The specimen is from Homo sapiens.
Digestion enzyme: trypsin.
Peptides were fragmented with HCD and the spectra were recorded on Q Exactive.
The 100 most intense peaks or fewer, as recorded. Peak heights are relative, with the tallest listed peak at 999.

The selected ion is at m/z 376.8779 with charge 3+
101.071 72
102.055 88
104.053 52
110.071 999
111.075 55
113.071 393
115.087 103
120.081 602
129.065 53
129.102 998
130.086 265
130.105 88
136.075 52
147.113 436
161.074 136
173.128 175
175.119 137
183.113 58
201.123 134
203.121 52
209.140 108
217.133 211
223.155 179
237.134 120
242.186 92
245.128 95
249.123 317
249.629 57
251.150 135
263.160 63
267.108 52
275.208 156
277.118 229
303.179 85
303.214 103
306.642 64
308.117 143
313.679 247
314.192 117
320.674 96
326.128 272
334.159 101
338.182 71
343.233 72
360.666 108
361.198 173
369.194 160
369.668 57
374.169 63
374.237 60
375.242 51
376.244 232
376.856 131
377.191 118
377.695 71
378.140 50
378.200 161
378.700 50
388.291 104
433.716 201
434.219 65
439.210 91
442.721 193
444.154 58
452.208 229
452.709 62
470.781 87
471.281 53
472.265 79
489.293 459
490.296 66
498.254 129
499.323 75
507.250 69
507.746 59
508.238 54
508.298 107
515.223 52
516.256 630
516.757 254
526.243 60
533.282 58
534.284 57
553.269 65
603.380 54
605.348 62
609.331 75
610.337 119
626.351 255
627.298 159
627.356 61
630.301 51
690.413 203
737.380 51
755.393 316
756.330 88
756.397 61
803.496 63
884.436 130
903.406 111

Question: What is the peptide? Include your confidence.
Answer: GMHISSQIKK [0.99]

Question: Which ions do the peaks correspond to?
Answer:
| m/z | ion |
|---|---|
| 110.07 | immonium H |
| 129.10 | y1-H2O |
| 147.11 | y1 |
| 326.13 | b3 |
| 130.09 | y1-NH3 |
| 690.41 | y6 |
| 275.21 | y2 |
| 308.12 | b3-H2O |
| 161.07 | a2 |
| 314.19 | y8^3 |
| 388.29 | y3 |
| 439.21 | b4 |
| 130.11 | y1-H2O M+1 |
| 470.78 | y8^2 |
| 499.32 | y4-NH3 |
| 101.07 | immonium Q |
| 338.18 | int HIS |
| 803.50 | y7 |
| 526.24 | b5 |
| 111.08 | immonium H M+1 |
| 603.38 | y5 |
| 508.24 | b5-H2O |
| 471.28 | y8^2 M+1 |
| 104.05 | immonium M |